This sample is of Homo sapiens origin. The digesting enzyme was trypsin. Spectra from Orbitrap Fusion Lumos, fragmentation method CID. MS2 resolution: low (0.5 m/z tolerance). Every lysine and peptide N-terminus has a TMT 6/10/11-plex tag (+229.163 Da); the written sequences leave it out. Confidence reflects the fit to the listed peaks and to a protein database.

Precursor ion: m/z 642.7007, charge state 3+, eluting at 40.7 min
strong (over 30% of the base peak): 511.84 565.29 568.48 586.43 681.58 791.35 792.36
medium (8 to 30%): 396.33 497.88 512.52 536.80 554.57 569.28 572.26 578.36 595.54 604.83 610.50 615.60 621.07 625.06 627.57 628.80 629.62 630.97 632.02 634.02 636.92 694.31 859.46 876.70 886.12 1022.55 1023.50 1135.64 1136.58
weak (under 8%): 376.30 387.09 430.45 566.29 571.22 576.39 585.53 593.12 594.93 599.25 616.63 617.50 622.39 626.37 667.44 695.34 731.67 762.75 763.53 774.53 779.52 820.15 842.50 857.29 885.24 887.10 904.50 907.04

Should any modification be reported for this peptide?
No, none to report.

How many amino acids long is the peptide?
14 amino acid residues.

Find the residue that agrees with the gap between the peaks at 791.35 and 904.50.
The gap amounts to 113.15; the matching residue is leucine or isoleucine (L/I) at residue mass 113.08.

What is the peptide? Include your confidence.
IRGGVFYIPEYLNR (prob. 99%)

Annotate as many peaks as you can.
396.33 (y6++) | 511.84 (b7++) | 565.29 (y4) | 566.29 (y4 13C) | 568.48 (b8++) | 636.92 (parent-H2O+++) | 681.58 (b10++) | 694.31 (y5) | 791.35 (y6) | 842.50 (b6-NH3) | 859.46 (b6) | 876.70 (b13++) | 904.50 (y7) | 1022.55 (b7) | 1023.50 (b7 13C) | 1135.64 (b8) | 1136.58 (b8 13C)

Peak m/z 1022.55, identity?
m/z 1022.55 is assigned as b7, that is, the first 7 residues (IRGGVFY), charge 1+.